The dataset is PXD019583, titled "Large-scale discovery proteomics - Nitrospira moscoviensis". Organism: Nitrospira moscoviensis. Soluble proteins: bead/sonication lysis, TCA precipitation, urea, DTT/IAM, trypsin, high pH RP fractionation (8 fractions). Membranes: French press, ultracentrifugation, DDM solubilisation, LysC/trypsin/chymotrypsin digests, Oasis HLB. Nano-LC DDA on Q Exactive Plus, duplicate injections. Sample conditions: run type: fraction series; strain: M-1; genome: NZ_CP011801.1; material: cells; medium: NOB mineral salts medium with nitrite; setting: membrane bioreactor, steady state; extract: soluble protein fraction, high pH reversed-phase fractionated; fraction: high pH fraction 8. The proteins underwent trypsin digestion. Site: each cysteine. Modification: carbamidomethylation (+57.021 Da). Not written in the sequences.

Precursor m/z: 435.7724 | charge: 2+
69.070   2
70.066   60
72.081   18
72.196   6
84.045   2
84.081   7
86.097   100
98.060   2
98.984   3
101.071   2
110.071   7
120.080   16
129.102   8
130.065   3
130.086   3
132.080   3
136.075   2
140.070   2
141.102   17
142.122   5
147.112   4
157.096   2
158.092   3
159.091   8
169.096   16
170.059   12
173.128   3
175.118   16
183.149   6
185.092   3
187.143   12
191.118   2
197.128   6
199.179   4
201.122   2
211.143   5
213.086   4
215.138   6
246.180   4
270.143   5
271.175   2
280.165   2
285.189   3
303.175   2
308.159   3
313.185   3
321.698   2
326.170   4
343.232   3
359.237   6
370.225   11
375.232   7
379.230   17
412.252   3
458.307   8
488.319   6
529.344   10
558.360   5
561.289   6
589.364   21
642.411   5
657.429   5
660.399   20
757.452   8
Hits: {"IPATILSR": "almost certain"}
Elemental formula: C39H71N11O11
Theoretical neutral mass: 869.5335 Da
Mass error: -3.7 ppm
From protein: DNA polymerase III subunit gamma/tau (dnaX, A0A0K2G706)
Residues: 162-169
Protein's organism: Nitrospira moscoviensis
Ion assignments: Imm-L/I = 86.097, Imm-P = 70.066, y5 = 589.364, y6 = 660.399, int(PA-28) = 141.102, y7(2+) = 379.230, int(PA) = 169.096, y1 = 175.118, int(TI-28) = 187.143, y7-18(2+) = 370.225, y7 = 757.452, y3 = 375.232, a2 = 183.149, int(TI) = 215.138, y4 = 488.319, int(TI-18) = 197.128, b2 = 211.143, int(PAT) = 270.143, y1-17 = 158.092, int(LS-28) = 173.128, int(LS) = 201.122, y6-18(2+) = 321.698